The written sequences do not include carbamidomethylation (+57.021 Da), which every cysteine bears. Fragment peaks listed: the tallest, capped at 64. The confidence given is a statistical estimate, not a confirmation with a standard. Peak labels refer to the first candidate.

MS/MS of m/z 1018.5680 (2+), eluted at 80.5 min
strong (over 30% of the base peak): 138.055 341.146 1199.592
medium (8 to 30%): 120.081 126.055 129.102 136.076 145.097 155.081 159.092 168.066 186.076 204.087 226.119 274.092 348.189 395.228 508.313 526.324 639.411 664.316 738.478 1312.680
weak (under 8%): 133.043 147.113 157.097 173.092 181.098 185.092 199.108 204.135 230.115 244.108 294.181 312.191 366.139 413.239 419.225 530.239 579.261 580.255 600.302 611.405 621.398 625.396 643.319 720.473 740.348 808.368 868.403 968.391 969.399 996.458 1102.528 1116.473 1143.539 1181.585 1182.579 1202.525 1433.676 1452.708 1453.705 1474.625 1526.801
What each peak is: 129.10 is y1-H2O, 147.11 is y1, 204.14 is y2, 294.18 is int(LPT-H2O), 312.19 is int(LPT), 395.23 is int(LPPS), 413.24 is int(PTLT), 600.30 is y11++, 625.40 is b6, 1102.53 is y10, 1181.59 is y11-H2O, 1182.58 is y11-NH3, 1199.59 is y11, 1312.68 is y12
Candidates: {"VLPTLTVLPPSSEELQQGK": "90%"}
PTMs: none; Calculated mass: 2035.1201 Da; Precursor mass error: +0.7 ppm; Share of listed intensity explained: 30%; Protein's organism: Dicentrarchus labrax; Observed mass: 2035.121 Da

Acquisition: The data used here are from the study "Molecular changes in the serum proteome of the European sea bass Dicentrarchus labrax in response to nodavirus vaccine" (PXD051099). Taxonomy: Dicentrarchus labrax. The study characterises the serum proteome of European sea bass by shotgun proteomics and compares serum from fish vaccinated against red-spotted grouper nervous necrosis nodavirus (RGNNV) with serum from unvaccinated fish. Conditions of this sample: material: blood serum. The sample was digested using trypsin. Spectrometer: Orbitrap Exploris 480.